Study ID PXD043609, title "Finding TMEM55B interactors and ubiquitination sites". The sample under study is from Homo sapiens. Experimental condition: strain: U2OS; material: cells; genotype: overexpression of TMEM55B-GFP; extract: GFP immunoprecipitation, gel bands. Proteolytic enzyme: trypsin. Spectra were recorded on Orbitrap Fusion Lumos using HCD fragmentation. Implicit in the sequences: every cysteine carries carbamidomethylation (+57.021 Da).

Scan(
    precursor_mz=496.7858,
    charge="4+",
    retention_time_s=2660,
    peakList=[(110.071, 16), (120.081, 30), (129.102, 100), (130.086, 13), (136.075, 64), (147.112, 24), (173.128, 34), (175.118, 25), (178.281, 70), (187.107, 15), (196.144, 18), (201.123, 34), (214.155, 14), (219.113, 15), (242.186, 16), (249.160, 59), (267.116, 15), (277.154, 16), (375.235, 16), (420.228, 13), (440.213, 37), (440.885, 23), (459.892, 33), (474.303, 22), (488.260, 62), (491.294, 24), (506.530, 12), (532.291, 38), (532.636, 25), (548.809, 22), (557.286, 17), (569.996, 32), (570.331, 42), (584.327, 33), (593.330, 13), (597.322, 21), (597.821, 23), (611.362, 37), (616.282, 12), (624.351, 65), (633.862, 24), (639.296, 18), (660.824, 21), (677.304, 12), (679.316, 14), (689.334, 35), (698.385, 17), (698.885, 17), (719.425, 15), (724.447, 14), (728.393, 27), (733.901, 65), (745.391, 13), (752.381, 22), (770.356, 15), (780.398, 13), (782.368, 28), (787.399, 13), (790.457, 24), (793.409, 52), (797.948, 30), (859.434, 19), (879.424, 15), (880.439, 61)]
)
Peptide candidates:
1) IYLKAEVADEKLHVTVR - high, 99%
Modifications: none | Formula: C90H150N24O26 | Theoretical neutral mass: 1983.1153 Da | Cleavages seen: 14 of 16 | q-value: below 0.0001 | Measured neutral mass: 1983.114 Da | Order taken from the database: E10-K11, T15-V16
Peak annotations:
- 175.118: y1
- 375.235: y3
- 474.303: y4
- 611.362: y5
- 724.447: y6
- 491.294: y8(2+)
- 548.809: y9(2+)
- 584.327: y10(2+)
- 633.862: y11(2+)
- 698.385: y12(2+)
- 733.901: y13(2+)
- 797.948: y14(2+)
- 569.996: y15(3+)
- 624.351: y16(3+)
- 277.154: b2
- 249.160: a2
- 110.071: imm. H
- 136.075: imm. Y
- 570.331: y15(3+) isotope
- 698.885: y12(2+) isotope